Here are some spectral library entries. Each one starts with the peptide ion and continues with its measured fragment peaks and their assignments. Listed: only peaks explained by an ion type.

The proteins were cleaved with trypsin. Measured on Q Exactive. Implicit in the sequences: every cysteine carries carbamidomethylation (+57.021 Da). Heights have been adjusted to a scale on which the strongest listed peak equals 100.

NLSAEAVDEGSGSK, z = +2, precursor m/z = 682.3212
102.055 : 4 immonium E
129.103 : 9 y1-H2O
131.082 : 4 int. SA-CO
159.077 : 8 int. SA
183.113 : 22 int. LS-H2O
200.139 : 100 a2
201.088 : 7 int. AE
201.123 : 4 int. LS
211.108 : 12 b2-NH3
228.135 : 37 b2
288.116 : 5 int. SAE
291.167 : 7 y3
297.157 : 7 b3-H2O
315.165 : 5 b3
359.157 : 6 int. SAEA
378.199 : 10 y4
435.219 : 24 y5
546.252 : 5 y6-H2O
564.258 : 10 y6
679.290 : 32 y7
778.362 : 9 y8
849.393 : 20 y9
978.434 : 9 y10
1049.466 : 10 y11
1118.492 : 8 y12-H2O
1136.496 : 31 y12
Probability correct: 99%

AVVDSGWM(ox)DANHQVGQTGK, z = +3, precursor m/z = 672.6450
110.072 : 7 immonium H
129.102 : 16 y1-H2O
130.086 : 6 y1-NH3
143.117 : 100 a2
147.113 : 11 y1
159.091 : 36 immonium W
171.112 : 51 b2
186.087 : 2 int. AN
186.123 : 4 y2-H2O
187.107 : 7 y2-NH3
204.134 : 16 y2
215.102 : 9 int. VD
244.107 : 5 int. GW
305.181 : 20 y3
446.169 : 3 int. DSGW
490.261 : 24 y5
577.776 : 3 y11(2+)
589.329 : 12 y6
651.294 : 3 y12(2+)
700.360 : 6 y7-NH3
717.383 : 7 y7
854.444 : 11 y8
968.491 : 4 y9
1039.517 : 7 y10
1154.540 : 8 y11
1237.593 : 9 y12-CH4SO
1480.692 : 6 y14-CH4SO
Probability correct: 99%